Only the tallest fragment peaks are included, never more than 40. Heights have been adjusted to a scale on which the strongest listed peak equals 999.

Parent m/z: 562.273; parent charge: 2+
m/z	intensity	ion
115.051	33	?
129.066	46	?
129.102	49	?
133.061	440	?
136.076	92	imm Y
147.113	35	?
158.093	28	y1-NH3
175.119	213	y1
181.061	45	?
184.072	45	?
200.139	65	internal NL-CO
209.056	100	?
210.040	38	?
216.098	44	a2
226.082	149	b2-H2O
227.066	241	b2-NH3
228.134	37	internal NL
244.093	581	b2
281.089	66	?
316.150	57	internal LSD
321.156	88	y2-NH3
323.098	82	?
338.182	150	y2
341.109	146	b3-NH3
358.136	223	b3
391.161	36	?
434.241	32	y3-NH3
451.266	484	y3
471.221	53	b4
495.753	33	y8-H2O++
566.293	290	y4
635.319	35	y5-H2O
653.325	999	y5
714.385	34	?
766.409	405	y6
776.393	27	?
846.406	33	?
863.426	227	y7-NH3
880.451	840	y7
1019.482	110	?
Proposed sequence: DQNLSDLYR
Certainty: 99%
Not ruled out: none close
Theoretical neutral mass: 1122.5306 Da
Bond coverage: 7 of 8
Protein: Leucine-rich alpha-2-glycoprotein (LRG1, P02750)
Residues: 304-312
Protein's organism: Homo sapiens
Measured neutral mass: 1122.531 Da
Order not shown by the fragments: D1-Q2

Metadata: This one is from Homo sapiens. The spectra were recorded with HCD fragmentation.